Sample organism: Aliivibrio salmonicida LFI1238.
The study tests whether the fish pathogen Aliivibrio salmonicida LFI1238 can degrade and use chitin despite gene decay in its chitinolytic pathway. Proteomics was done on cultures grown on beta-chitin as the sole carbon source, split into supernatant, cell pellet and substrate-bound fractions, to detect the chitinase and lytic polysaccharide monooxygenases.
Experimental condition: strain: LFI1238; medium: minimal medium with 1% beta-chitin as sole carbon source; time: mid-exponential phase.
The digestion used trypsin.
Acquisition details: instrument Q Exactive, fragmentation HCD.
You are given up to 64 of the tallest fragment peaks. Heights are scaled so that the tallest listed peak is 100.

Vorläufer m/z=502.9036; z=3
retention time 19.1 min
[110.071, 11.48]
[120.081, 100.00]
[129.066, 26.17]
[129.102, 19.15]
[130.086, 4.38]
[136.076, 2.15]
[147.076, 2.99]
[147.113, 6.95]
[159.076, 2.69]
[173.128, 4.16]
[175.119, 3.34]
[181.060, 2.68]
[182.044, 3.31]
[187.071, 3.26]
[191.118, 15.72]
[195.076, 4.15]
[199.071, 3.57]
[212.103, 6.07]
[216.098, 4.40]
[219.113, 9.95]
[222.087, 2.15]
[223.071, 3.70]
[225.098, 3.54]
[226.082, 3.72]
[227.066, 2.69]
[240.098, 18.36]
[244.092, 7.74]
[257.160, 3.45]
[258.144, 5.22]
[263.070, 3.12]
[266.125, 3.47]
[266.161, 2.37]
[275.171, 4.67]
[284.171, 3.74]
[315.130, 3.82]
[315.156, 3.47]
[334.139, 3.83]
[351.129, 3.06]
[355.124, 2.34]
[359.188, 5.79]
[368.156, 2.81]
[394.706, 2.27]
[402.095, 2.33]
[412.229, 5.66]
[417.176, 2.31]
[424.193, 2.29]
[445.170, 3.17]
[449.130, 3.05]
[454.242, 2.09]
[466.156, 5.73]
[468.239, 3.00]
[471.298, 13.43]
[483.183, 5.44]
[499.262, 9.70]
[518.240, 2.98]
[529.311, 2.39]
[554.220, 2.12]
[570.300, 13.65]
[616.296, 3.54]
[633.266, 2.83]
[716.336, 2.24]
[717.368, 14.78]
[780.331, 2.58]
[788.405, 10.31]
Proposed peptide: EQQDAFAFASHQK
Chance of being right: 99%
Modified residues: none | Formula: C66H95N19O22 | Theoretical neutral mass: 1505.6899 Da | Precursor error: -0.6 ppm | Matched intensity: 70% | Backbone bonds with an ion: 8 of 12 | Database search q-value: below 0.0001 | From protein: 3-ketoacyl-CoA thiolase (fadA, B6EGU1) | Organism: Aliivibrio salmonicida | Observed mass: 1505.689 Da | Stretches of unproven order: E1-A5
Peak identities:
m/z 110.07: H immonium
m/z 120.08: F immonium
m/z 129.10: y1-H2O
m/z 130.09: y1-NH3
m/z 147.11: y1
m/z 159.08: int AS
m/z 187.07: int DA
m/z 191.12: int AF-CO
m/z 216.10: int QD-CO
m/z 219.11: int AF
m/z 225.10: int SH
m/z 240.10: b2-H2O
m/z 244.09: int QD
m/z 257.16: y2-H2O
m/z 258.14: y2-NH3
m/z 266.13: int HQ
m/z 275.17: y2
m/z 315.13: int QDA
m/z 334.14: int DAF
m/z 359.19: y6^2
m/z 368.16: b3-H2O
m/z 394.71: y7^2
m/z 412.23: y3
m/z 424.19: int ASHQ
m/z 468.24: y8^2
m/z 483.18: b4-H2O
m/z 499.26: y4
m/z 554.22: b5-H2O
m/z 570.30: y5
m/z 616.30: y11-H2O^2
m/z 717.37: y6
m/z 788.41: y7